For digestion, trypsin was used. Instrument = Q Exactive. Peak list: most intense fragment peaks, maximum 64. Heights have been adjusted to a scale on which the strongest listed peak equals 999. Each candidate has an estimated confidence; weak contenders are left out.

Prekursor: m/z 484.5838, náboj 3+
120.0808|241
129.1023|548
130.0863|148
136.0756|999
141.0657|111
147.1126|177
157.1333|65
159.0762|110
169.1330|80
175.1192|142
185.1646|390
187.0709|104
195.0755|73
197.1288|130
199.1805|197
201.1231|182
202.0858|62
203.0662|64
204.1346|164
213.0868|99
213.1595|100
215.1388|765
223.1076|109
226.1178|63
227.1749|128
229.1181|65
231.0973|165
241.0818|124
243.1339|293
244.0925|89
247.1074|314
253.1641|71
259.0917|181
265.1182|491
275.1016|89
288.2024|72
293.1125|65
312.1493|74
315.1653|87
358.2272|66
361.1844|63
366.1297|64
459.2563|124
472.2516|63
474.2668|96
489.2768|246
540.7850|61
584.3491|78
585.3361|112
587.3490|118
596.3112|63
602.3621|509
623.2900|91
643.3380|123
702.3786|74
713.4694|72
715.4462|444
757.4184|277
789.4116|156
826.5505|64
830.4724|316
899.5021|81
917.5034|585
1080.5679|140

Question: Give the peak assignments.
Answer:
- 136.0756: imm. Y
- 215.1388: a2
- 917.5034: y8
- 129.1023: y1-H2O
- 602.3621: y5
- 265.1182: internal EY-CO
- 715.4462: y6
- 830.4724: y7
- 243.1339: b2
- 489.2768: y4
- 199.1805: internal IL-CO
- 201.1231: internal DI-CO
- 259.0917: internal EE
- 147.1126: y1
- 231.0973: internal EE-CO
- 204.1346: y2
- 130.0863: y1-NH3
- 1080.5679: y9
- 227.1749: internal IL
- 241.0818: internal EE-H2O
- 459.2563: y8 2+
- 585.3361: y5-NH3
- 159.0762: internal EG-CO
- 187.0709: internal EG
- 275.1016: internal EY-H2O
- 315.1653: y3-H2O
- 899.5021: y8-H2O
- 584.3491: y5-H2O
- 358.2272: y6 2+
- 293.1125: internal EY
- 229.1181: internal DI
- 203.0662: internal SD
- 366.1297: internal YSD
- 472.2516: y4-NH3
- 540.7850: y9 2+

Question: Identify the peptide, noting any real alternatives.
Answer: LEEYSDILREGK (prob. 0.99)

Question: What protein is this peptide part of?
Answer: Small ribosomal subunit protein uS5 (AA0117_g2413, A0A177E3F8, Alternaria alternata), residues 247 to 258.

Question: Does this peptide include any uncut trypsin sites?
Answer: Uncut after R9; total 1.

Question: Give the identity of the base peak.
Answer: At m/z 136.0756: imm. Y, corresponding to the immonium ion of tyrosine.